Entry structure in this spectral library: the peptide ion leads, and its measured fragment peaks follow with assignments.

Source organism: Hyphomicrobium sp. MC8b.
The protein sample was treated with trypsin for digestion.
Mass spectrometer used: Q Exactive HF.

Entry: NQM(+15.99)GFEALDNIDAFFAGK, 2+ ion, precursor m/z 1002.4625
175.1189: 2139,
183.1487: 2054,
185.1281: 1838 "internal AL",
201.1236: 2233,
204.1340: 3882 "y2",
205.0639: 1744 "internal M(+15.99)G",
211.1442: 3137,
226.0817: 3071 "b2-NH3",
243.1086: 5493 "b2",
275.1710: 4443 "y3",
298.1397: 1887,
310.2120: 1396,
313.1860: 1868,
316.1491: 2761,
326.1445: 1649 "b3-CH4SO",
334.1430: 1473,
343.1601: 1655 "internal LDN",
352.1312: 1411 "internal M(+15.99)GF",
361.1158: 1428,
390.1411: 1731 "b3",
422.2389: 6606 "y4",
446.2709: 3069,
515.2470: 1440,
569.3056: 3171 "y5",
628.3268: 1923,
640.3443: 3630 "y6",
674.3825: 2664,
755.3701: 3140 "y7",
868.4610: 1351 "y8",
876.4443: 1598,
982.5017: 2424 "y9",
989.5282: 1740,
1077.0798: 1399,
1097.5282: 3491 "y10",
1210.6084: 3025 "y11",
1281.6528: 2703 "y12",
1301.7078: 2832,
1410.6903: 1978 "y13",
1513.7836: 10000,
1614.7732: 1332 "y15"
Reliability: almost certain

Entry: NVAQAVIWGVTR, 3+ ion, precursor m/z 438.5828
110.0710: 1772,
112.0868: 587 "imm(R-NH3)",
116.0702: 434,
120.0808: 660,
127.0864: 2004,
129.1021: 2637,
130.0649: 2864,
132.0806: 951,
141.1018: 743,
158.0915: 1901 "y1-NH3",
159.0777: 678,
159.0914: 10000 "imm(W)",
170.0596: 3101,
175.1187: 5122 "y1",
183.0760: 617,
183.9451: 506,
185.1284: 469,
186.1235: 6143 "a2",
187.0867: 953,
200.1041: 3547 "internal AQ",
212.8929: 1516,
214.1183: 4563 "b2",
227.0803: 685,
244.1075: 1897 "internal WG",
259.1393: 2502 "y2-NH3",
271.1390: 2181 "internal AQA",
276.1670: 1515 "y2",
285.1546: 2013 "b3",
301.1581: 1906 "y5-NH3 2+",
343.1750: 853 "internal WGV",
413.2140: 841 "b4",
415.2284: 540 "y4-NH3",
432.2559: 8232 "y4",
450.1978: 554,
467.2241: 760 "b5-NH3",
484.2494: 2336 "b5",
618.3351: 7510 "y5",
717.3981: 2703,
830.4918: 658 "y7",
901.5333: 509 "y8"
Reliability: almost certain

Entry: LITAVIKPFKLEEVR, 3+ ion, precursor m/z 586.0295
127.0862: 753,
129.1022: 5815,
143.1178: 1604 "internal AV-CO",
145.0969: 955 "internal TA-CO",
147.1125: 769,
155.0822: 937 "internal TA-H2O",
159.0912: 2124,
170.0602: 704,
171.1127: 675 "internal AV",
173.0919: 3293 "internal TA",
175.1193: 1125 "y1",
187.0863: 800,
199.1804: 5762 "a2",
200.1434: 808,
212.7818: 693,
227.1380: 738,
227.1756: 1161 "b2",
242.1861: 1167 "internal IK",
255.1489: 2247,
268.1658: 645,
272.1618: 2854 "internal TAV",
274.1863: 1846 "y2",
301.1876: 1466,
414.2695: 736,
485.3063: 691,
509.2924: 706 "y8 2+",
573.3359: 731 "y9 2+",
645.3537: 752 "y5",
690.3309: 859,
742.4431: 811,
773.4468: 687 "y6",
846.4224: 769,
871.4840: 2396,
920.5187: 848 "y7",
984.5626: 700,
1000.5298: 812 "y8-NH3",
1017.5720: 10000 "y8",
1019.5872: 1488,
1145.6705: 2029 "y9",
1258.7369: 801 "y10"
Reliability: almost certain

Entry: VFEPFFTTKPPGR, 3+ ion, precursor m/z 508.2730
120.0809: 10000 "imm(F)",
129.1022: 2301,
130.0650: 410,
130.0860: 428,
136.0755: 1262,
147.1123: 412,
175.1190: 1234 "y1",
178.0533: 1449,
181.0967: 390,
185.1642: 406,
192.9975: 452,
200.1392: 378,
210.0251: 7012,
212.0206: 2010,
217.1335: 2365 "internal PF-CO",
219.1491: 3264 "a2",
242.6647: 390,
245.1285: 1749 "internal PF",
247.1436: 920 "b2",
249.1234: 872 "internal FT",
267.1486: 682,
269.1599: 503 "y5-NH3 2+",
277.1176: 450 "internal FE",
278.1132: 421,
329.1932: 614 "y3",
366.2147: 745,
392.1945: 529 "internal PFF",
399.2336: 468,
409.2199: 1081 "y4-NH3",
426.2455: 4563 "y4",
484.3212: 435,
512.3192: 776,
554.3417: 984 "y5",
625.3994: 385,
655.3872: 1223 "y6",
690.3538: 442,
756.4350: 2198 "y7",
805.3816: 599,
903.5045: 1488 "y8",
1050.5732: 565 "y9"
Reliability: almost certain

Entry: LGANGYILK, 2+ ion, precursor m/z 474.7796
70.0657: 704,
72.0815: 724,
74.0607: 801,
84.0812: 766 "imm(K-NH3)",
86.0969: 10000 "imm(L/I)",
87.0556: 353 "imm(N)",
101.0710: 488 "internal GA-CO",
110.0714: 310,
120.0810: 571,
129.0662: 764 "internal GA",
129.1023: 1064 "y1-H2O",
130.0867: 633 "y1-NH3",
136.0756: 571 "imm(Y)",
143.1185: 654 "a2",
147.1125: 1044 "y1",
158.0923: 161 "internal AN-CO",
171.0766: 837,
171.1126: 1345 "b2",
175.1190: 1108,
185.1647: 363,
186.0873: 180 "internal AN",
189.0868: 497,
213.3056: 211,
214.1180: 384,
217.0819: 997,
221.0922: 327 "internal GY",
228.1339: 371,
243.1083: 569 "internal GAN",
257.1605: 319,
260.1962: 755 "y2",
285.1551: 348,
311.1707: 172,
328.1973: 304,
480.2811: 916,
519.2716: 687,
559.2496: 312 "b6-NH3",
593.3635: 342 "y5",
618.3377: 1017,
731.4189: 498,
835.4612: 327 "y8"
Reliability: almost certain